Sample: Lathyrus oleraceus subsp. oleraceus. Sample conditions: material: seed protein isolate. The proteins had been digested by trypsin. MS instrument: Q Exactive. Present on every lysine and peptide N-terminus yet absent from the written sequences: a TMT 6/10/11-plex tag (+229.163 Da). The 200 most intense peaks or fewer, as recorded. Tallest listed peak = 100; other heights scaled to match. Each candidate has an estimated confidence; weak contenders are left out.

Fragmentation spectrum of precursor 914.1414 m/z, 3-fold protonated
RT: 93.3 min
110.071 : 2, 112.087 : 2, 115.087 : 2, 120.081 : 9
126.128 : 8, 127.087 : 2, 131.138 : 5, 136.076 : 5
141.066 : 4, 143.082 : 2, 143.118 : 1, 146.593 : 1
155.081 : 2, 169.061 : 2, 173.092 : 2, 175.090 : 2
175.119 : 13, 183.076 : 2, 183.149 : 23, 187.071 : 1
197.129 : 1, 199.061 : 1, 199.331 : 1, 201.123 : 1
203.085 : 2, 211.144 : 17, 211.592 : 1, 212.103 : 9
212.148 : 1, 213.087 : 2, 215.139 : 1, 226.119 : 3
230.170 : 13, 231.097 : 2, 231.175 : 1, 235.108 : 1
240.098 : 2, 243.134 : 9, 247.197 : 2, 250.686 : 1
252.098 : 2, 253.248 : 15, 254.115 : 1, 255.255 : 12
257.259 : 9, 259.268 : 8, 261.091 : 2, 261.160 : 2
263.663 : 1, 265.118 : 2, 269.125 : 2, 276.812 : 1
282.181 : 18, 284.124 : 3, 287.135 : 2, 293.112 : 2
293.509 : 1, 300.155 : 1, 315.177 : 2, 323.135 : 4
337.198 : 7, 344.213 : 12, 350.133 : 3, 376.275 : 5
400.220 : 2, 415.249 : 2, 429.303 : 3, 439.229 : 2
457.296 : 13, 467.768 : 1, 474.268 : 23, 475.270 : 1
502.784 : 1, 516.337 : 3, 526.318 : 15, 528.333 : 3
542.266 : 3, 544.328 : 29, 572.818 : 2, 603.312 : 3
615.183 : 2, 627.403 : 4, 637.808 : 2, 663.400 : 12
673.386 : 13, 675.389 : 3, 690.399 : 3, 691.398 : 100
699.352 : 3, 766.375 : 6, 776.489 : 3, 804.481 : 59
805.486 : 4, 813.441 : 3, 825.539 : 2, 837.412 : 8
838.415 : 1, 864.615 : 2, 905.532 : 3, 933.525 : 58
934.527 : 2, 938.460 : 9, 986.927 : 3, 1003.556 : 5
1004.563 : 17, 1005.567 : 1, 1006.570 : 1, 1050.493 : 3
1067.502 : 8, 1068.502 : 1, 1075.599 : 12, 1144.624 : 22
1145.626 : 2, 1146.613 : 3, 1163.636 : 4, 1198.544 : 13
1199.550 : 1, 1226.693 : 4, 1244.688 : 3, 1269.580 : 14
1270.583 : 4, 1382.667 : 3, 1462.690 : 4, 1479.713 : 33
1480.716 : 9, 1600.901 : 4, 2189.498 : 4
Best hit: NLSFIEAASVPLAMETAYEGLER, secure
Mods: only the fixed ones
Formula: C119[13C]4H195N28[15N]O39S
Theoretical neutral mass: 2739.3992 Da
Precursor mass error: +1.1 ppm
Intensity explained: 80%
Cleavages seen: 19 of 22
Protein: Enoyl reductase (ER) domain-containing protein (KIW84_012628, A0A9D5BI80)
Position in protein: 141-163
Species: Pisum sativum
Order taken from the database: S9-V10, G20-E22
Fragment assignments: 175.12 y1, 474.27 y4, 603.31 y5, 766.38 y6, 837.41 y7, 938.46 y8, 1067.50 y9, 1198.54 y10, 1269.58 y11, 1382.67 y12, 1479.71 y13, 344.21 b1, 457.30 b2, 544.33 b3, 691.40 b4, 804.48 b5, 933.53 b6, 1004.56 b7, 1075.60 b8, 287.14 y2-17, 400.22 y3-17, 1462.69 y13-17, 526.32 b3-18, 673.39 b4-18, 1144.62 b9-18, 429.30 a2, 516.34 a3, 663.40 a4, 776.49 a5, 905.53 a6, 115.09 int(AA-28), 143.08 int(AA), 155.08 int(TA-18), 169.06 int(EG-18), 173.09 int(TA), 175.09 int(AM-28), 183.15 int(PL-28), 187.07 int(EG), 197.13 int(VP), 201.12 int(LS), 203.09 int(AM), 211.14 int(PL), 213.09 int(ET-18), 215.14 int(IE-28), 231.10 int(ET), 235.11 int(SF), 243.13 int(IE), 261.09 int(ME), 261.16 int(FI), 265.12 int(YE-28), 282.18 int(PLA), 293.11 int(YE), 300.16 int(EGL), 350.13 int(YEG), 542.27 int(PLAME), 112.09 immonium R-17, 120.08 immonium F, 136.08 immonium Y, 230.17 tag ion, 126.13 reporter, 131.14 reporter, 212.15 int(PL) isotope, 231.18 tag ion isotope, 475.27 y4 isotope, 805.49 b5 isotope, 838.42 y7 isotope, 934.53 b6 isotope, 1005.57 b7 isotope, 1006.57 b7 2nd isotope, 1068.50 y9 isotope, 1145.63 b9-18 isotope, 1199.55 y10 isotope, 1270.58 y11 isotope, 1480.72 y13 isotope